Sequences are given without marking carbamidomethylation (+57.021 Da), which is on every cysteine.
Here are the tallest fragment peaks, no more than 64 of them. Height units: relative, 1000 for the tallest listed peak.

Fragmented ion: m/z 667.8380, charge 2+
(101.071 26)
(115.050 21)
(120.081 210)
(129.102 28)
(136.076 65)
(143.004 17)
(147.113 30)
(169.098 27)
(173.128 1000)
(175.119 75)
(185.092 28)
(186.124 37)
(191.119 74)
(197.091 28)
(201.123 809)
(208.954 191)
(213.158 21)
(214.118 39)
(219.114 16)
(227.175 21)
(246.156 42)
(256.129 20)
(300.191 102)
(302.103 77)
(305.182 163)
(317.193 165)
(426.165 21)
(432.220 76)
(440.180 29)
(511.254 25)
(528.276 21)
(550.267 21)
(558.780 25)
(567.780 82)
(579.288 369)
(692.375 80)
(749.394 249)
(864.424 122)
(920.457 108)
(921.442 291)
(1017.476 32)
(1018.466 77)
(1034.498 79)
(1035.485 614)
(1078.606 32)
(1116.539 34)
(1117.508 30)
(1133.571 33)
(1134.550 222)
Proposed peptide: SIVNGN[+0.9840]GIFDAAR (confident, 98%)
Calculated monoisotopic mass: 1333.6626 Da
Matched intensity: 78%
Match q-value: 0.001
Protein: Fructose-1,6-bisphosphate aldolase, class II (BSQ49_08535, A0A3Q8CKL4)
Protein's organism: Liquorilactobacillus hordei
Measured neutral mass: 1333.661 Da
Order not shown by the fragments: S1-I2
Interpreted peaks:
(101.071 26) [?]
(115.050 21) [?]
(120.081 210) [Imm-F]
(129.102 28) [?]
(136.076 65) [?]
(143.004 17) [?]
(147.113 30) [?]
(169.098 27) [?]
(173.128 1000) [a2]
(175.119 75) [y1]
(185.092 28) [?]
(186.124 37) [internal VN-CO]
(191.119 74) [?]
(197.091 28) [?]
(201.123 809) [b2]
(208.954 191) [?]
(213.158 21) [internal IV]
(214.118 39) [internal VN]
(219.114 16) [?]
(227.175 21) [?]
(246.156 42) [y2]
(256.129 20) [?]
(300.191 102) [b3]
(302.103 77) [?]
(305.182 163) [?]
(317.193 165) [y3]
(426.165 21) [?]
(432.220 76) [y4]
(440.180 29) [?]
(511.254 25) [?]
(528.276 21) [?]
(550.267 21) [?]
(558.780 25) [y11-H2O++]
(567.780 82) [y11++]
(579.288 369) [y5]
(692.375 80) [y6]
(749.394 249) [y7]
(864.424 122) [y8]
(920.457 108) [?]
(921.442 291) [y9]
(1017.476 32) [y10-H2O]
(1018.466 77) [?]
(1034.498 79) [?]
(1035.485 614) [y10]
(1078.606 32) [?]
(1116.539 34) [y11-H2O]
(1117.508 30) [?]
(1133.571 33) [?]
(1134.550 222) [y11]

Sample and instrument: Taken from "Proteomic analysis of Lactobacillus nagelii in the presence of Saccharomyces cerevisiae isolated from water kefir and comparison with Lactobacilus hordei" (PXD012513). Sample details: organism: Liquorilactobacillus hordei; strain: TMW 1.1822; material: whole culture cells; treatment: none (single culture); time: 10 hour; medium: water kefir medium. Proteolysis was carried out with trypsin. Fragmentation: HCD; instrument: Q Exactive HF.